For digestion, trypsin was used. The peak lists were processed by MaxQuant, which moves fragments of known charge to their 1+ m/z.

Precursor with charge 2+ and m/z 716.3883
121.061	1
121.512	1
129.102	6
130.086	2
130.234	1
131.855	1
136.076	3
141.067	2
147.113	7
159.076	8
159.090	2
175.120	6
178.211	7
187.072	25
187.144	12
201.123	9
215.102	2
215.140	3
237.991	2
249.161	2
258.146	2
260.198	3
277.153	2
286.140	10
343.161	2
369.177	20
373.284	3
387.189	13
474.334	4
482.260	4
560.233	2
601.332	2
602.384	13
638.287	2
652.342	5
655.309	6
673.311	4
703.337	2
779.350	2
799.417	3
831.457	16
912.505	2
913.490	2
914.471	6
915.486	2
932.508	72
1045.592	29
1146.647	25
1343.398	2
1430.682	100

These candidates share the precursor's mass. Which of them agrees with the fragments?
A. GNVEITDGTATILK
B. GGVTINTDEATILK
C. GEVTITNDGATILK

Result: C, GEVTITNDGATILK. The matched b and y ions number 4 for A, 4 for B and 12 for C.

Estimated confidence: 0.99
Peaks accounted for: 147.113 [y1], 260.198 [y2], 373.284 [y3], 474.334 [y4], 602.384 [y6], 831.457 [y8], 932.508 [y9], 1045.592 [y10], 1146.647 [y11], 187.072 [b2], 286.140 [b3], 387.189 [b4], 129.102 [y1-18], 130.086 [y1-17], 915.486 [y9-17], 369.177 [b4-18], 482.260 [b5-18], 159.076 [a2], 258.146 [a3], 187.144 [internal TI-28], 201.123 [internal VT], 215.140 [internal TI]